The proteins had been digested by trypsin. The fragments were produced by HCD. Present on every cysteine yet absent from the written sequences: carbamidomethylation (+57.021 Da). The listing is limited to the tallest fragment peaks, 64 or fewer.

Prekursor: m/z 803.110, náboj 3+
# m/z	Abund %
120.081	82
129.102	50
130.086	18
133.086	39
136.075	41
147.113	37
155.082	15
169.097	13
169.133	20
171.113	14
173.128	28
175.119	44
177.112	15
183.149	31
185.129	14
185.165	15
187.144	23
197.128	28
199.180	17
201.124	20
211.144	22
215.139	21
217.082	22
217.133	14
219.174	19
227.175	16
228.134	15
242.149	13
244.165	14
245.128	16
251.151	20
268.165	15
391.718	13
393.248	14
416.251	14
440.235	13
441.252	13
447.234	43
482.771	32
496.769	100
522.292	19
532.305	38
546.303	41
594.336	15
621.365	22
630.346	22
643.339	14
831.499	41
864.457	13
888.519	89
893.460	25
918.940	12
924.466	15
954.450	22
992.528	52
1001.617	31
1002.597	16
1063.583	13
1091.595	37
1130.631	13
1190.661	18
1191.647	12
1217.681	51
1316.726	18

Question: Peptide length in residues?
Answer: 22 residues.

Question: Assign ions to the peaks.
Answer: immonium F (120.081), y1-H2O (129.102), y1-NH3 (130.086), y1 (147.113), int(GP) (155.082), a2 (169.133), int(LG) (171.113), int(PI-CO) (183.149), b2 (197.128), int(PI) (211.144), int(SE) (217.082), int(PF-CO) (217.133), int(QV) (228.134), int(PF) (245.128), int(IH) (251.151), int(LGP) (268.165), y3 (393.248), y7^2+ (416.251), b9^2+ (496.769), y4 (522.292), b10^2+ (546.303), b5 (594.336), y5 (621.365), b12-H2O^2+ (630.346), y7 (831.499), b8 (864.457), y8 (888.519), b9 (992.528), y9 (1001.617), b10 (1091.595), y10 (1130.631), b11 (1190.661), y11 (1217.681), y12 (1316.726)

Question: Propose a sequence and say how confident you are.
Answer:
  VPFIHVGNQVVSELGPIVQ(+0.98)FVK, probability 0.90

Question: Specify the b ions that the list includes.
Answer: b2, b5, b8, b9, b10 and b11.

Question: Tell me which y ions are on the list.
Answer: y1, y3, y4, y5, y7, y8, y9, y10, y11 and y12.

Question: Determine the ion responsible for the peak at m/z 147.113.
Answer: The peak at m/z 147.113 is the ion y1, which here means the last residue (K), charge 1+.